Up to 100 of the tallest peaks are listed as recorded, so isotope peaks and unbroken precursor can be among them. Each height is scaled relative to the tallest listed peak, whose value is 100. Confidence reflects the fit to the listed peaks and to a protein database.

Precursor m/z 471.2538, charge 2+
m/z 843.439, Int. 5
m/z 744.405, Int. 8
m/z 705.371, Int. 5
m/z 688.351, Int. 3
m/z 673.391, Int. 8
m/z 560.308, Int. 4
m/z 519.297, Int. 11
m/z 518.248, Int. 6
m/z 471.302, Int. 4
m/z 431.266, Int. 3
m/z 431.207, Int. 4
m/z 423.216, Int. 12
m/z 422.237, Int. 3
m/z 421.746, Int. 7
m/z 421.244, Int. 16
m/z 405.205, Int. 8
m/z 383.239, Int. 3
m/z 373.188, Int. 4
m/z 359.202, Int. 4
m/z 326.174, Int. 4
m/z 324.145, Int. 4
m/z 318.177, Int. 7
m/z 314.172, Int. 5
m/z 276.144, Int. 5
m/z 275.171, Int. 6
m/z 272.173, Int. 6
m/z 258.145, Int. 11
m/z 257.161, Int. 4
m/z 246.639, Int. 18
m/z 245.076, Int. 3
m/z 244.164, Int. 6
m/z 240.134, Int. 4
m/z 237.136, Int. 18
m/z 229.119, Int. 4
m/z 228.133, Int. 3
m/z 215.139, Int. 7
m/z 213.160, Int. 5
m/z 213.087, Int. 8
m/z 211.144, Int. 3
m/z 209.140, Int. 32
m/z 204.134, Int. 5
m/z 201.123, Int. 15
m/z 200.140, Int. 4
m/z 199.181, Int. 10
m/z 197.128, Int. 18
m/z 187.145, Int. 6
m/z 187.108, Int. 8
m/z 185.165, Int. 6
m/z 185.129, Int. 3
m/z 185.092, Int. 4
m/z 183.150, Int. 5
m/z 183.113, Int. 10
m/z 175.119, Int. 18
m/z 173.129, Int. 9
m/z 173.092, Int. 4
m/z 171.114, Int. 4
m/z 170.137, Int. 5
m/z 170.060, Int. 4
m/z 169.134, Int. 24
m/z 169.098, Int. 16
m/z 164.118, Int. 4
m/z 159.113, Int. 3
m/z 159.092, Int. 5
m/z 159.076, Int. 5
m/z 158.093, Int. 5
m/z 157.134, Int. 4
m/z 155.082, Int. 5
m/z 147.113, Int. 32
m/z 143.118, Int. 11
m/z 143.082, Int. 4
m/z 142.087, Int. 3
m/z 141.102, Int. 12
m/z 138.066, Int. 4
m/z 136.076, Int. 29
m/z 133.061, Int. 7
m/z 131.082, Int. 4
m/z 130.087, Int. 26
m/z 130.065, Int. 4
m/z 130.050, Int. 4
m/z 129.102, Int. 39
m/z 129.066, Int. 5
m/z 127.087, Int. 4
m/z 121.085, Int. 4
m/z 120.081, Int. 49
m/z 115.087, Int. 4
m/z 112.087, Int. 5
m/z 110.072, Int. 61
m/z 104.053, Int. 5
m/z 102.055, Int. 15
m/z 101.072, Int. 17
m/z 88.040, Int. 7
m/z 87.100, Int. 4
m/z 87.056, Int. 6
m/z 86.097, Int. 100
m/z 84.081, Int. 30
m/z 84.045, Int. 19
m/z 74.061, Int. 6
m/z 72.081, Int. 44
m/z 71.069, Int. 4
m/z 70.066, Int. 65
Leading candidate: HVWPFQK
Conf.: fairly high, 95%
Mods: none | Elemental formula: C47H64N12O9 | Calculated mass: 940.4919 Da | Mass error: +1.2 ppm | Intensity explained: 46% | Bonds covered: 5 of 6 | From protein: Bromodomain-containing protein bet-1 (bet-1, Q95Y80) | Location: 60-66 | Residues the ladder does not order: H1-V2
Assigned peaks: 147.113 (y1+ +K), 275.171 (y2+ +Q), 422.237 (y3+ +F), 519.297 (y4+ +P), 705.371 (y5+ +W), 237.136 (b2+ +HV), 423.216 (b3+ +W), 129.102 (y1-H2O+), 130.087 (y1-NH3+), 257.161 (y2-H2O+), 258.145 (y2-NH3+), 688.351 (y5-NH3+), 405.205 (b3-H2O+), 209.140 (a2+), 373.188 (int(PFQ)), 431.207 (int(WPF)), 70.066 (immonium P), 72.081 (immonium V), 84.045 (immonium Q-NH3), 84.081 (immonium K-NH3), 101.072 (immonium Q), 110.072 (immonium H), 120.081 (immonium F), 159.092 (immonium W), 71.069 (immonium P iso1), 121.085 (immonium F iso1)

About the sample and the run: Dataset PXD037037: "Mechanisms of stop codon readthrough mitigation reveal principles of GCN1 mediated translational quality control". Species in the dataset: Caenorhabditis elegans and Homo sapiens. The proteins had been digested by trypsin. Precursors were fragmented using HCD; instrument: Q Exactive HF.